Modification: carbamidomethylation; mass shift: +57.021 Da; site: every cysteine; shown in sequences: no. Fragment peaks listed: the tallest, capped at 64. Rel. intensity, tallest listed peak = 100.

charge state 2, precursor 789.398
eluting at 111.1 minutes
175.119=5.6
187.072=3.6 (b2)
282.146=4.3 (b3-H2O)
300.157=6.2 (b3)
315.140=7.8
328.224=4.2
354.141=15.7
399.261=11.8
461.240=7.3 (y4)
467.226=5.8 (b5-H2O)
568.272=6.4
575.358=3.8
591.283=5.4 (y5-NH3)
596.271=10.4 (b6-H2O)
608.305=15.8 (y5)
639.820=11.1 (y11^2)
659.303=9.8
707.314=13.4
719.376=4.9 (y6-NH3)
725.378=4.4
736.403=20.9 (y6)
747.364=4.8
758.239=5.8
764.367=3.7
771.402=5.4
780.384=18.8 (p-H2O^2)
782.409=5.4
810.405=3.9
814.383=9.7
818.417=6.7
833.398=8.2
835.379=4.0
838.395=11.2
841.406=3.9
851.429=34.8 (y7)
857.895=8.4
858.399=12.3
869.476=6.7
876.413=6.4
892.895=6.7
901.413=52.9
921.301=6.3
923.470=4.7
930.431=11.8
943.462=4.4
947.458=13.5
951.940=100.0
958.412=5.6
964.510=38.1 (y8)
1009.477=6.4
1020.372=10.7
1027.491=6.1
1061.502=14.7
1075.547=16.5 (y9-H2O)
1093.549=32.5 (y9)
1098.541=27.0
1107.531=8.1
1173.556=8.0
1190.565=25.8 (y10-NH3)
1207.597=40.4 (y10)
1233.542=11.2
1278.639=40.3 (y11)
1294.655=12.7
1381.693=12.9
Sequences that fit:
1) EGIANELDKFENAK	99%
Monoisotopic mass: 1576.7733 Da | Explained intensity: 40% | Backbone bonds with an ion: 9 of 13 | Order taken from the database: E1-G2, E11-K14

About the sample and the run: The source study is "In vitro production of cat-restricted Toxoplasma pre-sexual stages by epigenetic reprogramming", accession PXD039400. Species listed for the study: Homo sapiens and Toxoplasma gondii RH. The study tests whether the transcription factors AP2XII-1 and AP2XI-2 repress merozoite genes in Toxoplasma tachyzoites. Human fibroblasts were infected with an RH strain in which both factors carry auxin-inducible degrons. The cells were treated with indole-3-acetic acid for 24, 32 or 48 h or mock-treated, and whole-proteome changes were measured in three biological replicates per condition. Sample details: strain: RH AP2XII-1 mAID / AP2XI-2 mAID; material: infected human foreskin fibroblast cells; genotype: AP2XII-1 and AP2XI-2 conditional double knockdown (auxin-inducible degron); treatment: indole-3-acetic acid (AP2 depletion); time: 48 h; medium: DMEM with 10% fetal bovine serum. Peptides were produced with trypsin as the protease. Note that the instrument was Q Exactive HF.